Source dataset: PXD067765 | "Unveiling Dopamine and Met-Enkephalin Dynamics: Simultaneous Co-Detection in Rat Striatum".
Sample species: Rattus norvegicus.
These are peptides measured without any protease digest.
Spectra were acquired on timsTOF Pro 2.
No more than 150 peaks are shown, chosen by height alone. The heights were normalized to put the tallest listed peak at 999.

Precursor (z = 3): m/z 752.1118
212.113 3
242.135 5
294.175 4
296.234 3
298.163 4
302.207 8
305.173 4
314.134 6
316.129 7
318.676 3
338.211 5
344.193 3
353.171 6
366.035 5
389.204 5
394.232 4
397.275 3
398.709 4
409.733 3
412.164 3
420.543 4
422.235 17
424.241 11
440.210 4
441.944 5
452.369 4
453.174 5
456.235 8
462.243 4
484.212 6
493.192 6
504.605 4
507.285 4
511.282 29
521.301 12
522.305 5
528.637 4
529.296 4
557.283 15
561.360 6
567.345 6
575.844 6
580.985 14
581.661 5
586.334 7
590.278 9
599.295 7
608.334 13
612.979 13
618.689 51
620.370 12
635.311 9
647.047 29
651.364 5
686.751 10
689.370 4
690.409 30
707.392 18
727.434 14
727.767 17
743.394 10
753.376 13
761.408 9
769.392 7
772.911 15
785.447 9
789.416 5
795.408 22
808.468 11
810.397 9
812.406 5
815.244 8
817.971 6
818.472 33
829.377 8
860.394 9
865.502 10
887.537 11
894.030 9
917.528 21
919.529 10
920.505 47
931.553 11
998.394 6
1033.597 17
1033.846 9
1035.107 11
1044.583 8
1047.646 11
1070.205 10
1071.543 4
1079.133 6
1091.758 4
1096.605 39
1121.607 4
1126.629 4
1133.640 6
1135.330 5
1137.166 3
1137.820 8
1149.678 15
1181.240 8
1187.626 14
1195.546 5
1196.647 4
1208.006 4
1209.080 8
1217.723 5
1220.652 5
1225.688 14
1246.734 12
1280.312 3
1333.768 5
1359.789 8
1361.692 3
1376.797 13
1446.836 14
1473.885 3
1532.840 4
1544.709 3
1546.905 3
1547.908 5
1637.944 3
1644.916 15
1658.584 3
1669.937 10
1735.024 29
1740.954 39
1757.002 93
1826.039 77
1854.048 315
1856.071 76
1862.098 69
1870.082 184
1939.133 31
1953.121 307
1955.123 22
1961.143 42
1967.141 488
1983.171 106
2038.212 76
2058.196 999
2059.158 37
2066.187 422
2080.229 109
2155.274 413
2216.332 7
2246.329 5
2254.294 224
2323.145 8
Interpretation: VPPVQVSPLIKFGRYSALILG
Reliability: high
Mods: none
Molecular formula: C108H176N26O26
Monoisotopic mass: 2253.3249 Da
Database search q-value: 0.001
Species: Rattus norvegicus
Neutral mass: 2253.314 Da
Assigned peaks:
302.207: y3 +ILG
1096.605: y10
1547.908: y14
817.971: y15++ +S
1862.098: y17 +QV
931.553: y17++
1961.143: y18 +V
2058.196: y19 +P
2155.274: y20 +P
294.175: b3 +VPP
521.301: b5 +VQ
620.370: b6 +V
707.392: b7 +S
917.528: b9 +PL
920.505: b17++
1953.121: b18 +L
2066.187: b19 +I
1033.597: b19++
397.275: y4-H2O
2038.212: a19
2254.294: precursor
422.235: int PPVQ
511.282: int PVQVS
608.334: int PPVQVS
522.305: b5 isotope